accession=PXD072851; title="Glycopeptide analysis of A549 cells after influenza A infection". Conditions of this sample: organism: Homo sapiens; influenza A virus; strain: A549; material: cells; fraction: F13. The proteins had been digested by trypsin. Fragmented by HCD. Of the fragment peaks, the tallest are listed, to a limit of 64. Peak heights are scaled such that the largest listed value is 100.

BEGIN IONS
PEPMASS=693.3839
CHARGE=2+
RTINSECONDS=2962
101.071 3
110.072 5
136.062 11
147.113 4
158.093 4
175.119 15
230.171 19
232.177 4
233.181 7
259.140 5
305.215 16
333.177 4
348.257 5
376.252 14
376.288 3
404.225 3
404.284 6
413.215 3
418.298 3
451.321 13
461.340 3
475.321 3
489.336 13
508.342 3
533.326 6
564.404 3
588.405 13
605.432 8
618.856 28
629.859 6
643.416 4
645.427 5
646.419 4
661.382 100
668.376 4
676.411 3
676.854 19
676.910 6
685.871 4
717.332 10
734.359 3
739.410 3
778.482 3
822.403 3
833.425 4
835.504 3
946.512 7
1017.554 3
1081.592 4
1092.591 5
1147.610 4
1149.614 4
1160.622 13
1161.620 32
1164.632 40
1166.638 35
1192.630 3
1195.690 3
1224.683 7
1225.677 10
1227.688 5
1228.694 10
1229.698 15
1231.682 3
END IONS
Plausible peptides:
1) (tmtpro)-AIVW(kyn)GM(ox)QTR: low
Interpreted peaks:
175.12  y1
404.23  y3
376.25  b1
489.34  b2
588.41  b3
778.48  b4
835.50  b5
158.09  y1-17
259.14  y2-17
734.36  y6-64
833.43  y7-64
946.51  y8-64
1092.59  b7-18
348.26  a1
461.34  a2
661.38  p-64^2+
101.07  imm. Q
305.22  tag ion